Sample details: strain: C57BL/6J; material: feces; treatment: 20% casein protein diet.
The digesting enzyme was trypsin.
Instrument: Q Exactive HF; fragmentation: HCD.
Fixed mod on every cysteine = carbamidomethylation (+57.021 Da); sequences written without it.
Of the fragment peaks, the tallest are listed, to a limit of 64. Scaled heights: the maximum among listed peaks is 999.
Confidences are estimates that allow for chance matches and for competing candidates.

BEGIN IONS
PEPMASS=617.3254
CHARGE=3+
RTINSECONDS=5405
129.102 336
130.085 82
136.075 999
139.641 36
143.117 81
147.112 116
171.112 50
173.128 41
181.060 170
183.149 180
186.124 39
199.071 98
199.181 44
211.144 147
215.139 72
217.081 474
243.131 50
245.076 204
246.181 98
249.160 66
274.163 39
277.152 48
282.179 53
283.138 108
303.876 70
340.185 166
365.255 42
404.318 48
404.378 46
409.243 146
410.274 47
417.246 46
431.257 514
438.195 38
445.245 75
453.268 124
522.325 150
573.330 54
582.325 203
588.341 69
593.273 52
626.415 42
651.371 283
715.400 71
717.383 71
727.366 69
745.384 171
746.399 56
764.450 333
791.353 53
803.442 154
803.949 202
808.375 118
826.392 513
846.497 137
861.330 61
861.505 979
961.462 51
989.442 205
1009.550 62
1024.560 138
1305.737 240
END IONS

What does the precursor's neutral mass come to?
Evaluating 3 × (m/z − 1.00728) gives 1848.954 Da.

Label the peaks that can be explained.
147.11 (y1) | 246.18 (y2) | 409.24 (y3) | 522.33 (y4) | 651.37 (y5) | 764.45 (y6) | 861.51 (y7) | 431.26 (y7(2+)) | 1024.56 (y8) | 1305.74 (y11) | 803.44 (y14(2+)) | 245.08 (b2) | 826.39 (b8) | 989.44 (b9) | 129.10 (y1-H2O) | 130.09 (y1-NH3) | 808.38 (b8-H2O) | 217.08 (a2) | 961.46 (a9) | 183.15 (PL-CO internal) | 186.12 (GK internal) | 211.14 (PL internal) | 215.14 (LE-CO internal) | 243.13 (LE internal) | 249.16 (IY-CO internal) | 277.15 (IY internal) | 282.18 (PLA internal) | 340.19 (PLE internal) | 410.27 (KPLA internal) | 445.25 (PLAY internal) | 453.27 (PLEI internal) | 715.40 (PLEIYV internal) | 136.08 (imm. Y) | 803.95 (y14(2+)+i)

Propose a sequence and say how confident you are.
DEN(+0.98)GKPLAYPLEIYVK
Estimated confidence: very likely

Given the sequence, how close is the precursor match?
The error is +1.9 ppm, given a calculated m/z of 617.3243.

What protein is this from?
Cadherin-17 (Cdh17, Q9R100, Mus musculus), residues 313 to 328.